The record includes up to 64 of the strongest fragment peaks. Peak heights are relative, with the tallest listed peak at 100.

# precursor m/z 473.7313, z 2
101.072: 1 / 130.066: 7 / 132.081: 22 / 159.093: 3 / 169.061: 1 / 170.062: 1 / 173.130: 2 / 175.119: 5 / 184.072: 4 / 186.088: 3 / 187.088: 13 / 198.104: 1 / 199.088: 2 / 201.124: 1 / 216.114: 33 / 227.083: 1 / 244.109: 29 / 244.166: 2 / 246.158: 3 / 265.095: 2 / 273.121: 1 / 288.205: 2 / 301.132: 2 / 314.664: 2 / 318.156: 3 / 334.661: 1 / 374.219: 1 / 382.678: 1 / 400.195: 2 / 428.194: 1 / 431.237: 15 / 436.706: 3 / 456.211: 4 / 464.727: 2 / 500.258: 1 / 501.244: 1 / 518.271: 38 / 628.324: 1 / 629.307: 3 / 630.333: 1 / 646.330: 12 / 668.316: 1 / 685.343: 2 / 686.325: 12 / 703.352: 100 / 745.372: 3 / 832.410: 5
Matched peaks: 175.12 [y1 +R], 246.16 [y2 +A], 374.22 [y3 +Q], 431.24 [y4 +G], 518.27 [y5 +S], 646.33 [y6 +Q], 703.35 [y7 +G], 244.11 [b2 +GW], 301.13 [b3 +G], 500.26 [y5-H2O], 501.24 [y5-NH3], 628.32 [y6-H2O], 629.31 [y6-NH3], 314.66 [y6-H2O++], 685.34 [y7-H2O], 686.33 [y7-NH3], 436.71 [y8-NH3++], 216.11 [a2], 464.73 [parent-H2O++], 186.09 [internal GQ], 273.12 [internal GQS], 101.07 [Imm-Q], 159.09 [Imm-W]
Candidate peptides:
  GWGQSGQAR (prob. 0.99)
Formula: C39H59N15O13 | Bond coverage: 7 of 8 | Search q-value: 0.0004 | Protein match: Copper amine oxidase N-terminal domain-containing protein (SAMN02745219_01210, A0A1M6EIK7) | Precursor neutral mass: 945.448 Da

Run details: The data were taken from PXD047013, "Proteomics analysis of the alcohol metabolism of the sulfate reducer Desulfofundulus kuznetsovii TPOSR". The analysed material came from Desulfofundulus sp. TPOSR. The sample: strain: TPOSR (DSM 110707); genome: GCF_011393055.1; material: cells; treatment: methanol (20 mM) as electron donor; time: mid-exponential phase. Cleaved with trypsin. Spectra were recorded on Orbitrap Exploris 480 using HCD fragmentation.